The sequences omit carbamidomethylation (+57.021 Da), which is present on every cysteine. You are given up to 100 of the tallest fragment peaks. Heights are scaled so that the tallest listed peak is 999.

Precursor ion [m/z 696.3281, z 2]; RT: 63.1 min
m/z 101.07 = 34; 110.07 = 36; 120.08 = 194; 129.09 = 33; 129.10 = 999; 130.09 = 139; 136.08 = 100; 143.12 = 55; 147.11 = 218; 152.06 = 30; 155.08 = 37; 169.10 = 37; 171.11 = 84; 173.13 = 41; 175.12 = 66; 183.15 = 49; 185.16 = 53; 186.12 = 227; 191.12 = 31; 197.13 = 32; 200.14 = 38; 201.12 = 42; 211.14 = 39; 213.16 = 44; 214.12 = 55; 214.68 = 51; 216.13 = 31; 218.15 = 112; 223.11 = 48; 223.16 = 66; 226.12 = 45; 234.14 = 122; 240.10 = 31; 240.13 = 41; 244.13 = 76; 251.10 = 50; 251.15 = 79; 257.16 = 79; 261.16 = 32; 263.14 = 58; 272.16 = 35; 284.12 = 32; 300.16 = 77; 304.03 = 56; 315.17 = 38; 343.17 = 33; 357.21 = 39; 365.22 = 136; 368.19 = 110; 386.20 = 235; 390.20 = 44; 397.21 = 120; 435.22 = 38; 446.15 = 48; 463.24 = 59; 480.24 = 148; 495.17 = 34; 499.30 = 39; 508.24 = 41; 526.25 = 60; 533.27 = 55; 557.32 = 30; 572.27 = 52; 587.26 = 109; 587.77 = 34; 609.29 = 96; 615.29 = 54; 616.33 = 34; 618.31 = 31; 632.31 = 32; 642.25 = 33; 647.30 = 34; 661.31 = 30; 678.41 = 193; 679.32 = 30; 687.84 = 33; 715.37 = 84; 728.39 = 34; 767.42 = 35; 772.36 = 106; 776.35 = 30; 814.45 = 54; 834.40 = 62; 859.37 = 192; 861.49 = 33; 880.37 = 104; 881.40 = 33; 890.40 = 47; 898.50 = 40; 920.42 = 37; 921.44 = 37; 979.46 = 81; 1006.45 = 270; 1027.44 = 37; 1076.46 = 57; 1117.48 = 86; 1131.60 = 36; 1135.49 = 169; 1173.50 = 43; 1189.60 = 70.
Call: AGKEFSYEDFAK
Confidence in the match: near certain
Formula: C64H90N14O21
Precursor mass error: +0.8 ppm
Matched intensity: 48%
Bond coverage: 10 of 11
Observed mass: 1390.642 Da
Order taken from the database: A1-G2
Ion assignments:
101.07  a_2
120.08  imm(F)
129.10  y_1-H2O
130.09  y_1-NH3
136.08  imm(Y)
147.11  y_1
200.14  y_2-H2O
201.12  y_2-NH3
218.15  y_2
240.13  b_3-NH3
257.16  b_3
315.17  internal GKE
365.22  y_3
368.19  b_4-H2O
386.20  b_4
480.24  y_4
495.17  internal SYED
533.27  b_5
609.29  y_5
632.31  y_10++
772.36  y_6
859.37  y_7
1006.45  y_8
1027.44  b_9
1117.48  y_9-H2O
1135.49  y_9

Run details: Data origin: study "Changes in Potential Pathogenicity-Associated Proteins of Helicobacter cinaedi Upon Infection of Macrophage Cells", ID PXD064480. The sample is from Helicobacter cinaedi CCUG 18818 = ATCC BAA-847. Conditions of this sample: strain: ATCC BAA-847. Proteolysis: trypsin. These spectra were measured on Q Exactive HF.